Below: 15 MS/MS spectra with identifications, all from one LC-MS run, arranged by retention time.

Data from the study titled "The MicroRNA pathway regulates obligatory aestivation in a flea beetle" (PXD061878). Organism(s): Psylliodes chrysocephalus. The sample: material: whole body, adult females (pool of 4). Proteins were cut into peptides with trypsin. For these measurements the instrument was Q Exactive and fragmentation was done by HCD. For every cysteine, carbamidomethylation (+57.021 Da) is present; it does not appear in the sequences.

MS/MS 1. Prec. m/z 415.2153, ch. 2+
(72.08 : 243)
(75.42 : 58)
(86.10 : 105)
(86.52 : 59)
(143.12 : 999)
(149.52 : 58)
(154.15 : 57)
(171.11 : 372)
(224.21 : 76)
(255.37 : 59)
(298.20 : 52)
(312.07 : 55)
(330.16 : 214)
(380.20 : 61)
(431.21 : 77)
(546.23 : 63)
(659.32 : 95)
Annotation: 431.21: y3, 546.23: y4, 659.32: y5, 330.16: y5^2, 171.11: b2, 143.12: a2, 72.08: V immonium, 86.10: L/I immonium
Interpretation: AVLDHM(ox)K
Conf.: very likely
Next best: nothing close
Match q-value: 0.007

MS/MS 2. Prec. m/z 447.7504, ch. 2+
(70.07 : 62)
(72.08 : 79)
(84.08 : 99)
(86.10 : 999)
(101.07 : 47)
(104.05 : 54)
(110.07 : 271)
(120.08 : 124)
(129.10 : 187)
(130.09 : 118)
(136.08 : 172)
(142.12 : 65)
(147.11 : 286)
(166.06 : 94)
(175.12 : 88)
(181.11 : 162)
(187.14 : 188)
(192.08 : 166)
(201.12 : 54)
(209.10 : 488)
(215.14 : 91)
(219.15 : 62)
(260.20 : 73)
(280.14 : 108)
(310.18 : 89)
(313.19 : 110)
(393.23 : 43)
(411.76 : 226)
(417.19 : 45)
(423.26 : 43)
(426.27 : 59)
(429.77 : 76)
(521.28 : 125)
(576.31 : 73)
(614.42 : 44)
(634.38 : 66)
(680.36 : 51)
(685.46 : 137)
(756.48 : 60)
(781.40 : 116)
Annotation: 147.11: y1, 310.18: y2, 423.26: y3, 680.36: y5, 781.40: y6, 215.14: b2, 129.10: y1-H2O, 130.09: y1-NH3, 187.14: a2, 84.08: K-NH3 immonium, 86.10: L/I immonium, 101.07: Q immonium, 136.08: Y immonium
Interpretation: LTQEIYK
Conf.: near certain
Next best: nothing close
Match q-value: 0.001

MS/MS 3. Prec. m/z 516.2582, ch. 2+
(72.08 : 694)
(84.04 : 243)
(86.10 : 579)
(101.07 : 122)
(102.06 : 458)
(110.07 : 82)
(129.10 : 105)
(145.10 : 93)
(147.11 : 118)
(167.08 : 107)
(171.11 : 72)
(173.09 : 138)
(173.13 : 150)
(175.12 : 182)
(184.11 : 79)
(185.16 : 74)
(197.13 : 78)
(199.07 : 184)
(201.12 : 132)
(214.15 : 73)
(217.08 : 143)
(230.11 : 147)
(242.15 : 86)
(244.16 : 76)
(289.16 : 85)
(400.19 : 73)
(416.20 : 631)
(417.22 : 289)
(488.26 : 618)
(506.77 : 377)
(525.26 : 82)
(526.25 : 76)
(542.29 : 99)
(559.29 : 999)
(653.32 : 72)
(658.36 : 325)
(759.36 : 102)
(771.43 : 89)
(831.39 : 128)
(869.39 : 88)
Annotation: 147.11: y1, 244.16: y2, 831.39: y7, 416.20: y7^2, 201.12: b2, 129.10: y1-H2O, 173.13: a2, 84.04: E-H2O immonium, 86.10: L/I immonium, 102.06: E immonium
Interpretation: ISPEMETPK
Conf.: very likely
Next best: nothing close
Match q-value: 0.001
Likely also present: QLTQAESEVAAQNR (3+, m/z 515.59): 175.12: y1, 242.15: b2, 289.16: y2, 417.22: y3, 488.26: y4, 542.29: b5, 559.29: y5, 658.36: y6

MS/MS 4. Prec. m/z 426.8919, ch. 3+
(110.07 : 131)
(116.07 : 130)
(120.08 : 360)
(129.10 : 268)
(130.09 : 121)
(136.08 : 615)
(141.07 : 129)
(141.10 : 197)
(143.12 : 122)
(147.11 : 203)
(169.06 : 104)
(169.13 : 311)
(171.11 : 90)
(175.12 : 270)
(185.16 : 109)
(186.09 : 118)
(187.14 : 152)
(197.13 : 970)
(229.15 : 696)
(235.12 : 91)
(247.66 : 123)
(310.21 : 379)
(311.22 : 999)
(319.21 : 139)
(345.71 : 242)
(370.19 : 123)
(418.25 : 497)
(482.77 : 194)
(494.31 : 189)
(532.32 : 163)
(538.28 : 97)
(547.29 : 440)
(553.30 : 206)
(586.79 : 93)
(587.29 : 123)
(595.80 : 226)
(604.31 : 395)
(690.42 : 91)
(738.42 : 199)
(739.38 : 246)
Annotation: 175.12: y1, 532.32: y4, 418.25: y6^2, 482.77: y7^2, 547.29: y8^2, 604.31: y9^2, 186.09: b2, 538.28: y8-H2O^2, 595.80: y9-NH3^2, 169.06: b2-NH3, 120.08: F immonium
Interpretation: ANEEFRPFIR
Conf.: near certain
Next best: nothing close
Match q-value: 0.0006

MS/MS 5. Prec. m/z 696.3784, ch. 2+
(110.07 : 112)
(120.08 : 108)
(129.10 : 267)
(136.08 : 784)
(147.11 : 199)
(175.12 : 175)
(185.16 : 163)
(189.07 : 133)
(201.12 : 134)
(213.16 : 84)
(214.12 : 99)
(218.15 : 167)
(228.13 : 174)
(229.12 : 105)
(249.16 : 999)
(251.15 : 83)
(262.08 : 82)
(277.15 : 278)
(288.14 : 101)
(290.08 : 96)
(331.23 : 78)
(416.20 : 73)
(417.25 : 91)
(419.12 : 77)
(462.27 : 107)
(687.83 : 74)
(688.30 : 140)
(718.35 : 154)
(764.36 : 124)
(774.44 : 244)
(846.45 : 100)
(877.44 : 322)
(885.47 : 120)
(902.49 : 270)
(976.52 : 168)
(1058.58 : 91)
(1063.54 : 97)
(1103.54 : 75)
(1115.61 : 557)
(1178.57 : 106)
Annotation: 147.11: y1, 218.15: y2, 331.23: y3, 774.44: y7, 902.49: y8, 1058.58: y10, 1115.61: y11, 277.15: b2, 129.10: y1-H2O, 201.12: y2-NH3, 885.47: y8-NH3, 249.16: a2, 214.12: int. GGV, 228.13: int. VQ, 136.08: Y immonium
Interpretation: YLGGVQSNELLAK
Conf.: near certain
Next best: nothing close
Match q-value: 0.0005

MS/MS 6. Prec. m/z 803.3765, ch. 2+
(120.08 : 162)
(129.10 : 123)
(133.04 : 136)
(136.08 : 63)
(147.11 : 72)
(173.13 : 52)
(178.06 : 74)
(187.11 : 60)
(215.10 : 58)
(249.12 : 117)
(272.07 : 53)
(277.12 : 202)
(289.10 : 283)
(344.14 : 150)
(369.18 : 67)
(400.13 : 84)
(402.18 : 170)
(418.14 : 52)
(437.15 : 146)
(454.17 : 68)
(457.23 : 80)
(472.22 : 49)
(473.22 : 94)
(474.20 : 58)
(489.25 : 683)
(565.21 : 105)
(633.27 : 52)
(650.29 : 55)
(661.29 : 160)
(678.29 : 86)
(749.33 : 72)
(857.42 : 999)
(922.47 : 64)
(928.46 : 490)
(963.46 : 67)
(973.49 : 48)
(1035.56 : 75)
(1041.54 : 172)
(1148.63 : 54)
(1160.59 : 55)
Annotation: 147.11: y1, 489.25: y4, 661.29: y6, 857.42: y8, 928.46: y9, 1041.54: y10, 277.12: b2, 437.15: b3, 565.21: b4, 678.29: b5, 749.33: b6, 129.10: y1-H2O, 472.22: y4-NH3, 249.12: a2, 650.29: a5, 289.10: int. CQ, 369.18: int. PVGD, 400.13: int. ECQ-H2O, 402.18: int. CQL, 418.14: int. ECQ, 473.22: int. CQLA, 120.08: F immonium, 133.04: C(cam) immonium
Interpretation: FECQLAPVGDPNMK
Conf.: near certain
Next best: nothing close
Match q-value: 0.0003

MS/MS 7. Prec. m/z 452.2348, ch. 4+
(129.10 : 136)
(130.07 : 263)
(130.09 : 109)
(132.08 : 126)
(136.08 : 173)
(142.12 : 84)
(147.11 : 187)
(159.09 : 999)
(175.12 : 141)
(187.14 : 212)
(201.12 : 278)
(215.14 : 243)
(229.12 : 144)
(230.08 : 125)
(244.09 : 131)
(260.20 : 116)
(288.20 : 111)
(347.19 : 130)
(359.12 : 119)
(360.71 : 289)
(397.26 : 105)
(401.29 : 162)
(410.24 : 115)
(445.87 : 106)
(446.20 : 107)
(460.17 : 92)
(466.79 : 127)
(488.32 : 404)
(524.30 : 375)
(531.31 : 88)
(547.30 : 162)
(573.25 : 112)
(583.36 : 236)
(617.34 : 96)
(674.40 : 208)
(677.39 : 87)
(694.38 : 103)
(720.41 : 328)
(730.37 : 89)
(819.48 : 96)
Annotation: 147.11: y1, 260.20: y2, 397.26: y3, 583.36: y5, 720.41: y6, 360.71: y6^2, 819.48: y7, 410.24: y7^2, 466.79: y8^2, 524.30: y9^2, 617.34: y10^2, 215.14: b2, 573.25: b5, 129.10: y1-H2O, 130.09: y1-NH3, 730.37: y12-NH3^2, 187.14: a2, 201.12: int. DL-CO, 229.12: int. DL, 244.09: int. DQ, 359.12: int. DQD, 460.17: int. TDQD, 159.09: W immonium
Interpretation: ITDQDWDLVHSVHLK
Conf.: near certain
Next best: nothing close
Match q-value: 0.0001

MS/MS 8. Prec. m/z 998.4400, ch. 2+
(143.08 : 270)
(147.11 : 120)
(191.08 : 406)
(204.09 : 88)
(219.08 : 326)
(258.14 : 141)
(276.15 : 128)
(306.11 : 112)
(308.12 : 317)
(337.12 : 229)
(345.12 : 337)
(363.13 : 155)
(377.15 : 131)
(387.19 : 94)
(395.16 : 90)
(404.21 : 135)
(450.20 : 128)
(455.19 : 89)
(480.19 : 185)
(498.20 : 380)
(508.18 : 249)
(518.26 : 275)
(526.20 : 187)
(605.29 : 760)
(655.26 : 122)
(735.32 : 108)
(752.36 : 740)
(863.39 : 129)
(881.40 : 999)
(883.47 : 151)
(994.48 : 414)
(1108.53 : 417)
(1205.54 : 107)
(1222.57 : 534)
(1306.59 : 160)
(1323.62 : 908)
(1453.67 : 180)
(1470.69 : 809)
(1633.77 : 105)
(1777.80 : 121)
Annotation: 147.11: y1, 276.15: y2, 404.21: y3, 518.26: y4, 605.29: y5, 752.36: y6, 881.40: y7, 994.48: y8, 1108.53: y9, 1222.57: y10, 1323.62: y11, 1470.69: y12, 1777.80: y15, 219.08: b2, 306.11: b3, 363.13: b4, 526.20: b5, 258.14: y2-H2O, 387.19: y3-NH3, 735.32: y6-NH3, 863.39: y7-H2O, 1205.54: y10-NH3, 1306.59: y11-NH3, 1453.67: y12-NH3, 345.12: b4-H2O, 508.18: b5-H2O, 655.26: b6-H2O, 191.08: a2, 498.20: a5, 308.12: int. SGY, 455.19: int. SGYF
Interpretation: SMSGYFTNNIEFSNQEK
Conf.: near certain
Next best: nothing close
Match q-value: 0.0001

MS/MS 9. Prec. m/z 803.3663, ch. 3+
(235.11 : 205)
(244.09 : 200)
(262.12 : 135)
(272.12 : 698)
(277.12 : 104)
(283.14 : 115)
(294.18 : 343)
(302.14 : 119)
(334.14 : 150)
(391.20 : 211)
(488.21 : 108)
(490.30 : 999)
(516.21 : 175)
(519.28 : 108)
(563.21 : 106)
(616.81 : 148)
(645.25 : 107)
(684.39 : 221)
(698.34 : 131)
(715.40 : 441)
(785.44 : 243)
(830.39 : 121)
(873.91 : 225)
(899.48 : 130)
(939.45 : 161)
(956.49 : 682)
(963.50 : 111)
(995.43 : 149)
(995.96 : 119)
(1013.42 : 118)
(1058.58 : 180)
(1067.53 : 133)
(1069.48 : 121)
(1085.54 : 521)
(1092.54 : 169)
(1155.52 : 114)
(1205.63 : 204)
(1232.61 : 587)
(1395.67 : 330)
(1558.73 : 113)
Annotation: 294.18: y2, 490.30: y4, 684.39: y6, 899.48: y8, 956.49: y9, 1085.54: y10, 1232.61: y11, 616.81: y11^2, 1395.67: y12, 698.34: y12^2, 1558.73: y13, 830.39: y14^2, 873.91: y15^2, 272.12: b3, 1013.42: b9, 1067.53: y10-H2O, 516.21: b5-NH3, 645.25: b6-NH3, 244.09: int. NE, 262.12: int. FN, 277.12: int. FE, 334.14: int. FEG
Interpretation: VGDFNESTYYFEGNTGHPVFK
Conf.: near certain
Next best: nothing close
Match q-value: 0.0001

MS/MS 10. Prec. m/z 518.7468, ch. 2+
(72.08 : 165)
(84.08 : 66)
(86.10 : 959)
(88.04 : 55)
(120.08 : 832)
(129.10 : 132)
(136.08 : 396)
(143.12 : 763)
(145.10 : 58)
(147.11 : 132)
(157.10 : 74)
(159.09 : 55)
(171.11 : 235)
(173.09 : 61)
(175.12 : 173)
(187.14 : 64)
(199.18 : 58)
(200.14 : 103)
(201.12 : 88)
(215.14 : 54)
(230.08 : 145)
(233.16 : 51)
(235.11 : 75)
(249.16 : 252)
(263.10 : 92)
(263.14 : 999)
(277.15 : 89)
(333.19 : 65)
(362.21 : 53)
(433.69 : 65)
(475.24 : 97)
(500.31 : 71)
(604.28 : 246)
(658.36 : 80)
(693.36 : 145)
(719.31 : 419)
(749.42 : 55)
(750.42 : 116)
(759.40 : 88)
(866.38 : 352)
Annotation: 175.12: y1, 475.24: y3, 604.28: y4, 719.31: y5, 866.38: y6, 433.69: y6^2, 171.11: b2, 143.12: a2, 235.11: int. FD-CO, 263.10: int. FD, 86.10: L/I immonium, 88.04: D immonium, 120.08: F immonium, 159.09: W immonium
Interpretation: GLFDENWR
Conf.: near certain
Next best: nothing close
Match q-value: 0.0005

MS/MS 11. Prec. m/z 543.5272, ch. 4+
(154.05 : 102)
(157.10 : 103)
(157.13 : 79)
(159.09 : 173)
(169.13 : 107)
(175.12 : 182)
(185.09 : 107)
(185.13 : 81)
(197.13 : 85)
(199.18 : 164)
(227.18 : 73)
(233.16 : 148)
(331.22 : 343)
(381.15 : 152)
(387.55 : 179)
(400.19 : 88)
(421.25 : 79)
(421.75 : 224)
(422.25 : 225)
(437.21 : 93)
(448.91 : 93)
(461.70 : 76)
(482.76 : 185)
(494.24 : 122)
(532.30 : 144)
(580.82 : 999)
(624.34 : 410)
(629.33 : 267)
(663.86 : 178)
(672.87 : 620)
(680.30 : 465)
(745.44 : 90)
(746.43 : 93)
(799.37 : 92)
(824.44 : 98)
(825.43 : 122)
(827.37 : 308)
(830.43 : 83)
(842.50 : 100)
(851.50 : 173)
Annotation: 175.12: y1, 331.22: y2, 482.76: y7^2, 532.30: y8^2, 580.82: y9^2, 387.55: y9^3, 624.34: y10^2, 672.87: y11^2, 448.91: y11^3, 381.15: b3, 494.24: b4, 680.30: b6, 827.37: b7, 663.86: y11-H2O^2, 830.43: y14-H2O^2, 799.37: a7, 157.10: int. PS-CO, 157.13: int. LA-CO, 169.13: int. PV-CO, 185.09: int. PS, 185.13: int. LA, 197.13: int. PV, 199.18: int. LI-CO, 227.18: int. LI, 437.21: int. HLAD
Interpretation: NEHLADFPSPVYELIDRR
Conf.: near certain
Next best: nothing close
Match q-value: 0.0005

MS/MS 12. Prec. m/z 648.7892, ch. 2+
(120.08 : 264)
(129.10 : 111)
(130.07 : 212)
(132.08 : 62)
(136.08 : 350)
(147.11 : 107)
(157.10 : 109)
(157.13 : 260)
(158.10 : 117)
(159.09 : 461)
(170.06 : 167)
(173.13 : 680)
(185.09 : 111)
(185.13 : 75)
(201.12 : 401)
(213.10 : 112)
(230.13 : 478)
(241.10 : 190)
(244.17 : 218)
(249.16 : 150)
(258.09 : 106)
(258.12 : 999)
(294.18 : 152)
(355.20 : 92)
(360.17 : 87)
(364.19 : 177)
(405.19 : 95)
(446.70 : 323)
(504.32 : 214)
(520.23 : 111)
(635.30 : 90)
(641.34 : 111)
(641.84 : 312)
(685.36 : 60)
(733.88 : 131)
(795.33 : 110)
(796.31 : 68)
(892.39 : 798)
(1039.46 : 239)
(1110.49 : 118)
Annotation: 147.11: y1, 244.17: y2, 635.30: y5, 795.33: y6, 892.39: y7, 446.70: y7^2, 1039.46: y8, 520.23: y8^2, 1110.49: y9, 258.12: b2, 405.19: b3, 129.10: y1-H2O, 355.20: y3-H2O, 230.13: a2, 258.09: int. PC, 120.08: F immonium, 159.09: W immonium
Interpretation: WAFPCFDEPK
Conf.: near certain
Next best: nothing close
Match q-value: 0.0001

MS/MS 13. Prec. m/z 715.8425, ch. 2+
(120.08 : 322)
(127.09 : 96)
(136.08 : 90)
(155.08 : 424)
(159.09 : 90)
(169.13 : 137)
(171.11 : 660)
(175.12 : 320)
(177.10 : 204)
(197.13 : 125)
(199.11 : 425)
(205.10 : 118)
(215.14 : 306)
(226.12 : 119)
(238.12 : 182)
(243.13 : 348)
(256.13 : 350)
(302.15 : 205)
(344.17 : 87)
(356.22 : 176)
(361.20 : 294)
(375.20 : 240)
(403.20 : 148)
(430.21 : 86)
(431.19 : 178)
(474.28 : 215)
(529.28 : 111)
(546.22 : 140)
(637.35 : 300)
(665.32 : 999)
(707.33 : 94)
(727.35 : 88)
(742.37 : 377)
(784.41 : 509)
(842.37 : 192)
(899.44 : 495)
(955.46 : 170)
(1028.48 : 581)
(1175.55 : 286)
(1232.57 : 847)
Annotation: 175.12: y1, 361.20: y2, 474.28: y3, 637.35: y4, 784.41: y5, 899.44: y6, 1028.48: y7, 1175.55: y8, 1232.57: y9, 665.32: y10^2, 199.11: b2, 256.13: b3, 403.20: b4, 344.17: y2-NH3, 238.12: b3-H2O, 171.11: a2, 375.20: a4, 127.09: int. PG-CO, 155.08: int. PG, 177.10: int. GF-CO, 205.10: int. GF, 302.15: int. PGF, 431.19: int. PGFE, 546.22: int. PGFED, 120.08: F immonium, 136.08: Y immonium, 159.09: W immonium
Interpretation: TPGFEDFYIWR
Conf.: near certain
Next best: nothing close
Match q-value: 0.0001

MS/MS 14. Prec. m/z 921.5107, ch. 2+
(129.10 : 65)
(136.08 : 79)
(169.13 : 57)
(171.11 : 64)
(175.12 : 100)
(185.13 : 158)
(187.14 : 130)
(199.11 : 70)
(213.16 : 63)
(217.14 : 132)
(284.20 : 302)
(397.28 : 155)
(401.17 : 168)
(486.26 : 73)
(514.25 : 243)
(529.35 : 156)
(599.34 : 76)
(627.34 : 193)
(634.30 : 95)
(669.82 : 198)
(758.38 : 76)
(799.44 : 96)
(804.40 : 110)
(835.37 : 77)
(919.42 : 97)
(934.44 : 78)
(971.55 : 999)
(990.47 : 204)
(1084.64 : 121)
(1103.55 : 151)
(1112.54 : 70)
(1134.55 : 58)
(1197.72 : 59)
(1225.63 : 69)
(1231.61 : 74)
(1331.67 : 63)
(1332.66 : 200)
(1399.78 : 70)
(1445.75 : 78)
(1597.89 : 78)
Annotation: 175.12: y1, 971.55: y9, 1084.64: y10, 1197.72: y11, 1399.78: y13, 1597.89: y15, 799.44: y15^2, 758.38: b7, 217.14: a2, 401.17: int. PTSD, 514.25: int. PTSDL, 627.34: int. PTSDLI
Interpretation: MIPTSDLIPGDIISITR
Conf.: very likely
Next best: nothing close
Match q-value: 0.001

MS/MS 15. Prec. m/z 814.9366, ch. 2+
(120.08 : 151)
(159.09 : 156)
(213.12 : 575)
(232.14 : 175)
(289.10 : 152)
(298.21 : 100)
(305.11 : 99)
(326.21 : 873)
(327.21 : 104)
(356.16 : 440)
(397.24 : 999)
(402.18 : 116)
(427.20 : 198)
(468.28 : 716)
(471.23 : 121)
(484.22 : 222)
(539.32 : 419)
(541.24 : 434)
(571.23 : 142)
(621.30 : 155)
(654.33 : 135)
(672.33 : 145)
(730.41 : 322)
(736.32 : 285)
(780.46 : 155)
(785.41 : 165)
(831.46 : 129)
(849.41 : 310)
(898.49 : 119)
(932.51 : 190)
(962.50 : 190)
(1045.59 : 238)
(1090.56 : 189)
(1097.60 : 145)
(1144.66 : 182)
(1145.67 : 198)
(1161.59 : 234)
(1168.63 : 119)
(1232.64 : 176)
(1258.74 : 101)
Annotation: 232.14: y2, 621.30: y5, 736.32: y6, 849.41: y7, 962.50: y8, 1090.56: y9, 1161.59: y10, 1232.64: y11, 213.12: b2, 326.21: b3, 397.24: b4, 468.28: b5, 539.32: b6, 780.46: b8, 672.33: y6-CH4SO, 785.41: y7-CH4SO, 1097.60: y10-CH4SO, 1168.63: y11-CH4SO, 298.21: a3
Interpretation: (ac)-AVLAAAQLLDELM(ox)GR
Conf.: near certain
Next best: nothing close
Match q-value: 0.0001